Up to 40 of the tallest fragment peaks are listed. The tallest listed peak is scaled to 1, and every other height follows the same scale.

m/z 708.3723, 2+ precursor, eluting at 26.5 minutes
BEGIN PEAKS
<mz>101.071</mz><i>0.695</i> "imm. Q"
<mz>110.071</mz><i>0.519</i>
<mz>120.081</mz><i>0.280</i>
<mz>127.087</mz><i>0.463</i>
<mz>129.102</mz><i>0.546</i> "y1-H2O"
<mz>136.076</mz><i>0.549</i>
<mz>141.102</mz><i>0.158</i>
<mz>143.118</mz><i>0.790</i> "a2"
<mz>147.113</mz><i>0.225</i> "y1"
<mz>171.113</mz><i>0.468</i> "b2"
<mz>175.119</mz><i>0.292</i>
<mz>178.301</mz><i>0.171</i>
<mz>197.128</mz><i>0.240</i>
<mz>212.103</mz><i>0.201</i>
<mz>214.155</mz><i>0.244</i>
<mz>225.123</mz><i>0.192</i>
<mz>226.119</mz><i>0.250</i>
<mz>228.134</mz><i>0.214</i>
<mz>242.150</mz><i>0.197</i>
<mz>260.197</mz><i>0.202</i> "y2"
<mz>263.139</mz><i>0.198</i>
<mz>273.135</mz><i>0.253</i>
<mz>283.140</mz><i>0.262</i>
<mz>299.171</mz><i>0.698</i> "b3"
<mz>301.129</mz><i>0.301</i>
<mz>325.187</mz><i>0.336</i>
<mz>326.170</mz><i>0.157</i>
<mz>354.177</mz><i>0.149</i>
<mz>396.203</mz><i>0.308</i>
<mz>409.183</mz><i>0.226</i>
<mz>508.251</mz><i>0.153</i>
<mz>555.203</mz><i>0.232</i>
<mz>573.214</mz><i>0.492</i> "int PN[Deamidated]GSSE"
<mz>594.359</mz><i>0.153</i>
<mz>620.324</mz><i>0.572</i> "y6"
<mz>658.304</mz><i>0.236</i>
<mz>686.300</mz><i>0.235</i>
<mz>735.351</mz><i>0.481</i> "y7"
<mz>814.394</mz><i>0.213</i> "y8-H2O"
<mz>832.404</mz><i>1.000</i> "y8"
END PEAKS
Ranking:
  AVQLTAPN[Deamidated]GSSEIK (0.99)
Modified residues: deamidation on N8; Explained intensity: 47%; Bonds covered: 7 of 13; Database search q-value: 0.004; Taxon: Scylla paramamosain

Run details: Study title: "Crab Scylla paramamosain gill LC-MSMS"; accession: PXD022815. Source species: Scylla paramamosain. Cleaved with trypsin. How were the spectra acquired? On Orbitrap Fusion Lumos, using HCD.